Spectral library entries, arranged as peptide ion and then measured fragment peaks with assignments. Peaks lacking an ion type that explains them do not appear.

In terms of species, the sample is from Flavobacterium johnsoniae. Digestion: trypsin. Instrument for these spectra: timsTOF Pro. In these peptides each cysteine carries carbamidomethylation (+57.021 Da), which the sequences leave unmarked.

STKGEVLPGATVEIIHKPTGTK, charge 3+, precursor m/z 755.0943
414.235	2	internal-KGEV
553.318	2	y10-H2O^2+
602.310	10	b6
662.379	5	y12^2+
715.402	15	b7
726.419	3	y14^2+
749.097	8	p-H2O^3+
768.438	6	y7
774.944	15	y15^2+
869.466	2	b9
881.019	2	y17^2+
922.499	2	b10-H2O
994.603	2	y9
1041.556	5	b11
1222.695	2	y11
1252.660	2	b13-NH3
1661.967	10	y16
1947.089	16	y19
2075.180	27	y20
2263.268	100	p
Assignment confidence: 99%

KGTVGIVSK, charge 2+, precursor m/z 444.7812
234.147	14	y2
287.171	14	b3
315.168	36	internal-GTVG
333.213	49	y3
435.777	15	p-H2O^2+
503.319	75	y5
539.318	26	b6-NH3
556.338	87	b6
584.382	18	y6-H2O
602.379	17	y6
637.400	19	b7-H2O
655.412	48	b7
703.430	83	y7
725.411	13	b8-NH3
742.445	18	b8
760.463	100	y8
888.550	89	p
Assignment confidence: 99%